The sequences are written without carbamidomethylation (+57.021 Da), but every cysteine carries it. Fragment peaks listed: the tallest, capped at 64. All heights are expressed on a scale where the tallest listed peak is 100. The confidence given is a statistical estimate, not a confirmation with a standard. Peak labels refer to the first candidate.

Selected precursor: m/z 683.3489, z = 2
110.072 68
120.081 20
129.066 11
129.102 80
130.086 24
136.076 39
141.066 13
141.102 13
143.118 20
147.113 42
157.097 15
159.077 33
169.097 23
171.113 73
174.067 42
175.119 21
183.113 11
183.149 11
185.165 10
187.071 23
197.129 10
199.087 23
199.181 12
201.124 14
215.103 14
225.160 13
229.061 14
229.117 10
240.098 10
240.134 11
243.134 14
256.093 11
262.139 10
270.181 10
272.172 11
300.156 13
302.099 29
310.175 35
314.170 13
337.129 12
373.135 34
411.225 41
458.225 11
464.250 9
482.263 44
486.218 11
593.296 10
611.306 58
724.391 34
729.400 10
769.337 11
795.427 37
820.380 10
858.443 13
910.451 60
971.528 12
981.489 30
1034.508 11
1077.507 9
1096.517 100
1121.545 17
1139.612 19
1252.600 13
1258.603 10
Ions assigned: y1-18 = 129.102, y1-17 = 130.086, imm. Y = 136.076, a2 = 143.118, y1 = 147.113, internal GV = 157.097, internal N[Deamidated]A-28 = 159.077, b2 = 171.113, internal N[Deamidated]A = 187.071, internal VN[Deamidated] = 215.103, internal IE = 243.134, b3 = 270.181, internal DAI = 300.156, internal N[Deamidated]AD = 302.099, y2 = 310.175, internal AIE = 314.170, internal N[Deamidated]ADA = 373.135, y3 = 411.225, y4-18 = 464.250, y4 = 482.263, y5-18 = 593.296, y5 = 611.306, y6 = 724.391, y7 = 795.427, y8 = 910.451, y9 = 981.489, y10 = 1096.517, y12 = 1252.600
Peptide call: LGVN[Deamidated]ADAIEATYK
Chance of being right: 0.99
Mods: deamidation on N4; Chemical formula: C60H96N14O22; Error: +0.6 ppm; Intensity explained: 63%; Cleavages seen: 12 of 12; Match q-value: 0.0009; Protein match: Large ribosomal subunit protein uL18 (LOC118262797, A0A2H1W0H4); Location: 229-241; Precursor neutral mass: 1364.683 Da

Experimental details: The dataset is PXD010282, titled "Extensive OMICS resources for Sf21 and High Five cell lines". Species in the dataset: Spodoptera frugiperda and Trichoplusia ni. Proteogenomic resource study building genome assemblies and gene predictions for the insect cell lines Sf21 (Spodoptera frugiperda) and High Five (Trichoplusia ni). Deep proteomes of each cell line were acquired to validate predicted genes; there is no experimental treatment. Sample conditions: strain: Sf21; material: cells; extract: tryptic peptides, high pH reversed-phase prefractionated; method: MaxQuant Andromeda peak list, HCD FTMS. Protease used: trypsin. Charge deconvolution was applied to those fragments whose charge was readable.